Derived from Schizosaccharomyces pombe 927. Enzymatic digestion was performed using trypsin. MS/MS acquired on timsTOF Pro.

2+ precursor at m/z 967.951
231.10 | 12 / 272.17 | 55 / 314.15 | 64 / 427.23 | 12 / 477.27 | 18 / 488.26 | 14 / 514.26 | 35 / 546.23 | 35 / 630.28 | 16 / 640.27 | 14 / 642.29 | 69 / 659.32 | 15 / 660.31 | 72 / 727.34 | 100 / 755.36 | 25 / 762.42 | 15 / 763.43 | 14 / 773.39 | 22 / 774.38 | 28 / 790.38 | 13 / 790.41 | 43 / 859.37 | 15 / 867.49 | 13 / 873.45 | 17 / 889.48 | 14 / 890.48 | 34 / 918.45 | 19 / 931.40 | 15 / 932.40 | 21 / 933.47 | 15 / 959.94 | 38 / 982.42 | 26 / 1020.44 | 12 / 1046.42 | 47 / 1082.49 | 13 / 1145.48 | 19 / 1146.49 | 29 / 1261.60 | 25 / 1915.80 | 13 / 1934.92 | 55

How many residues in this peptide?
17 residues in total.

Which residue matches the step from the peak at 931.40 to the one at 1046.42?
A residue mass of 115.03, that of aspartate (D), matches the observed gap of 115.02.

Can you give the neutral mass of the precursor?
1933.887 Da, obtained as 2 × (m/z − 1.00728).

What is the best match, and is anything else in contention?
NQALSYLVDGM(ox)PENDPR
Conf.: 0.99

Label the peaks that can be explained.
{"y2": 272.17, "b3": 314.15, "b4": 427.23, "int. LSYL": 477.27, "b5": 514.26, "y5": 630.28, "b6-H2O": 659.32, "b6-NH3": 660.31, "y6": 727.34, "a7": 762.42, "b7-NH3": 773.39, "b7": 790.41, "b8": 889.48, "y8": 931.40, "y9-CH4SO": 982.42, "y9": 1046.42, "y10": 1145.48}

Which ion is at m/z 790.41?
The peak at m/z 790.41 comes from b7, that is, the first 7 residues (NQALSYL), charge 1+.

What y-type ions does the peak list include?
y2, y5, y6, y8, y9 and y10.

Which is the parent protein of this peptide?
Probable nucleoporin C890.06 (SPAC890.06, Q9URX8), residues 893 to 909.

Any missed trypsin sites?
No.